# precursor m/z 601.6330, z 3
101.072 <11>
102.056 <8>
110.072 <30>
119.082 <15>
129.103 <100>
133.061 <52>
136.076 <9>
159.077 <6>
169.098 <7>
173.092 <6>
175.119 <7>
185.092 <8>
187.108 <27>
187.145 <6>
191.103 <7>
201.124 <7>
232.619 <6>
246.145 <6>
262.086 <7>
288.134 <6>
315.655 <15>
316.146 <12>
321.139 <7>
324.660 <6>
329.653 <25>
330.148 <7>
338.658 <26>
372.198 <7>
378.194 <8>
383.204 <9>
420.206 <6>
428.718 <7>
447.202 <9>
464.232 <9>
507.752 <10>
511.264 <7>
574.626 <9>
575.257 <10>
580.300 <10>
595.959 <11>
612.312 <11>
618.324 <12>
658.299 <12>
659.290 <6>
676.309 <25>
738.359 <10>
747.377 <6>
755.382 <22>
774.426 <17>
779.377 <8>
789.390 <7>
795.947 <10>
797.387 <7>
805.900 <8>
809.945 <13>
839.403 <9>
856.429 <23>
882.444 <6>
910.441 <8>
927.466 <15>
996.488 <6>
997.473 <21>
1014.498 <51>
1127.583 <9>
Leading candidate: KGGGM[+15.9949]QTISATHRESLN
Posterior probability: 99%
Error: +1.7 ppm; Intensity explained: 64%; Cleavages seen: 10 of 16; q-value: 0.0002; Precursor neutral mass: 1801.877 Da; Order not fixed by the main ion series: K1-M5, R13-S15
Annotation: Imm-Q = 101.072 | Imm-E = 102.056 | Imm-H = 110.072 | y1 = 133.061 | int SA = 159.077 | b2-NH3 = 169.098 | int AT = 173.092 | int IS = 201.124 | y2 = 246.145 | int GGM[+15.9949] = 262.086 | b6(2+) = 288.134 | b7-H2O(2+) = 329.653 | b7-NH3(2+) = 330.148 | b7(2+) = 338.658 | y6(2+) = 378.194 | b5-CH4SO = 383.204 | y7-NH3(2+) = 420.206 | y7(2+) = 428.718 | b5 = 447.202 | y8(2+) = 464.232 | y9(2+) = 507.752 | b6-CH4SO = 511.264 | b6 = 575.257 | precursor-CH4SO(3+) = 580.300 | precursor-NH3(3+) = 595.959 | b7-CH4SO = 612.312 | y5 = 618.324 | b7-H2O = 658.299 | b7 = 676.309 | y6-NH3 = 738.359 | y6 = 755.382 | b15(2+) = 779.377 | b8 = 789.390 | y7-NH3 = 839.403 | y7 = 856.429 | y8-NH3 = 910.441 | y8 = 927.466 | y9-H2O = 996.488 | y9-NH3 = 997.473 | y9 = 1014.498 | y10 = 1127.583

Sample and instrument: The sample was prepared from Macrostomum lignano. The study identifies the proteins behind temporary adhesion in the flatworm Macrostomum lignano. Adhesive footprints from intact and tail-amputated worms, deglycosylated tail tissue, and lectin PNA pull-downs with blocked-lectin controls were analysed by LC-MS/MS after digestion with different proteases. Recorded for this sample: strain: DV1; material: tail tissue; extract: deglycosylated. The peptides result from digestion with Lys-N. Instrument = Q Exactive; fragmentation = HCD.